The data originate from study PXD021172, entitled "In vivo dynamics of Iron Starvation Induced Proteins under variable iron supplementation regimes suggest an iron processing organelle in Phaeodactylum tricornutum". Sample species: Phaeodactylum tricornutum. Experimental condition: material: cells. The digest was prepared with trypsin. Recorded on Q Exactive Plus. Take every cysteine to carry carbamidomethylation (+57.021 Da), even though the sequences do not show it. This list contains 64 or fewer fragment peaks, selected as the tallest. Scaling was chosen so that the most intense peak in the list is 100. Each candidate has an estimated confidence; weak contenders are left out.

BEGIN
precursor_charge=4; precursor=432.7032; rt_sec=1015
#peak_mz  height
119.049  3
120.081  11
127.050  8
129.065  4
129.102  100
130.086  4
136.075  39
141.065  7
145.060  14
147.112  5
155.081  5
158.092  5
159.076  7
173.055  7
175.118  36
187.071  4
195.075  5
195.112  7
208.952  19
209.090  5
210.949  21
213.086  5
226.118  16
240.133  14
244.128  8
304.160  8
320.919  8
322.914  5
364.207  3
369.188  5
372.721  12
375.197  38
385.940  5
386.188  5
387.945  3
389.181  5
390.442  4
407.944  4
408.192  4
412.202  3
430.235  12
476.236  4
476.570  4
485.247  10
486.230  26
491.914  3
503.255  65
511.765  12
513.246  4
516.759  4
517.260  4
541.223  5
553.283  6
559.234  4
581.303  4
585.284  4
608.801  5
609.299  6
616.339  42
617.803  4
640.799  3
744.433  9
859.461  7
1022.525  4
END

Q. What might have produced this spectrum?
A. {"DGEKEM[Oxidation]YDKIQAER": "high"}

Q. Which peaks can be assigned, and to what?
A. [(175.118, "y1 +R"), (304.160, "y2 +E"), (375.197, "y3 +A"), (503.255, "y4 +Q"), (616.339, "y5 +I"), (744.433, "y6 +K"), (372.721, "y6++"), (859.461, "y7 +D"), (430.235, "y7++"), (1022.525, "y8 +Y"), (511.765, "y8++"), (585.284, "y9++ +M[Oxidation]"), (476.236, "y11+++ +KE"), (173.055, "b2 +DG"), (559.234, "b5 +EKE"), (158.092, "y1-NH3"), (485.247, "y4-H2O"), (486.230, "y4-NH3"), (364.207, "y6-NH3++"), (553.283, "y9-CH4SO++"), (640.799, "y10-H2O++"), (541.223, "b5-H2O"), (145.060, "a2"), (159.076, "int. GE-CO"), (187.071, "int. GE"), (244.128, "int. DK"), (136.075, "imm(Y)"), (476.570, "y11+++ M+1")]

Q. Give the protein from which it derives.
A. Calreticulin (PHATRDRAFT_41172, B7GDH4), residues 362 to 375.

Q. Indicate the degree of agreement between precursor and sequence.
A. The m/z should be 432.7031 in theory, so the error is +0.3 ppm.